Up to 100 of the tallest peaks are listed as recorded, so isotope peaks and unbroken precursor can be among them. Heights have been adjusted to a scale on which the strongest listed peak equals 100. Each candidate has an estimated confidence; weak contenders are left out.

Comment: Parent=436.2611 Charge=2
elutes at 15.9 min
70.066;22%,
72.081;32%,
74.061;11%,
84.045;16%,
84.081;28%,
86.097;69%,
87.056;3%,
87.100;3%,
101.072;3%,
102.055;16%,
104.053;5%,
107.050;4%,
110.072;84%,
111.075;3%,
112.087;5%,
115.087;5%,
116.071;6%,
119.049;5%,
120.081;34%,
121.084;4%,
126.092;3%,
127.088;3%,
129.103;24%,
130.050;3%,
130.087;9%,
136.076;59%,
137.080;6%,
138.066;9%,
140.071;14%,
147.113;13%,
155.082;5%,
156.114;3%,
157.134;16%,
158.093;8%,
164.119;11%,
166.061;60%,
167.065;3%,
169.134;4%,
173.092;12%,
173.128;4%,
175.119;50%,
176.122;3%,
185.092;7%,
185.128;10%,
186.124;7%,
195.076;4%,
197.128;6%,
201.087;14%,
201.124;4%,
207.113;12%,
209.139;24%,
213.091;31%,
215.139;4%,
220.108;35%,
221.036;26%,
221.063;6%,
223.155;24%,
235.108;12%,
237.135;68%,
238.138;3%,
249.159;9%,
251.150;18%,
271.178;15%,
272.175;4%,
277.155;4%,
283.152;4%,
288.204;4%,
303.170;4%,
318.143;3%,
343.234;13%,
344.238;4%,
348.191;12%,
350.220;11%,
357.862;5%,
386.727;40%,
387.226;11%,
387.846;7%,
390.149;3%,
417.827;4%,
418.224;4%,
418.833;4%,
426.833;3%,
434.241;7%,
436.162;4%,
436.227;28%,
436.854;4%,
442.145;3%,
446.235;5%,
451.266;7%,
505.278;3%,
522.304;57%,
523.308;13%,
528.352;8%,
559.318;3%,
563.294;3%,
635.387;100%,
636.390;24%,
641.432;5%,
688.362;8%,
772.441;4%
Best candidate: VHLAYIR
P(correct): 0.99
Other candidates: n/a
Modifications: none | Share of listed intensity explained: 57% | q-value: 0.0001 | Order not fixed by the main ion series: none
Ion assignments:
y1 175.119
y2 288.204
y3 451.266
y4 522.304
y5 635.387
y6 772.441
y6++ 386.727
b2 237.135
b3 350.220
y1-NH3 158.093
y2-NH3 271.178
y3-NH3 434.241
y4-NH3 505.278
a2 209.139
internal LA-CO 157.134
internal LA 185.128
internal AY-CO 207.113
internal HL-CO 223.155
internal AY 235.108
internal YI-CO 249.159
internal HL 251.150
internal YI 277.155
internal LAY 348.191
Imm-V 72.081
Imm-L/I 86.097
Imm-H 110.072
Imm-R-NH3 112.087
Imm-Y 136.076
Imm-L/I 13C 87.100
Imm-H 13C 111.075
Imm-Y 13C 137.080
y1 13C 176.122
b2 13C 238.138
y6++ 13C 387.226
y4 13C 523.308
y5 13C 636.390

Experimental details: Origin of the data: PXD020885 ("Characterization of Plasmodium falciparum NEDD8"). Sample: Saccharomyces cerevisiae. The sample: strain: BY4741; material: anti-HA immunoprecipitate of cell lysate; genotype: wild type; treatment: anti-HA immunoprecipitation; medium: YPD; extract: in-gel tryptic digest. Digestion protease: trypsin. Instrument used: Q Exactive HF. Fragmentation used: HCD.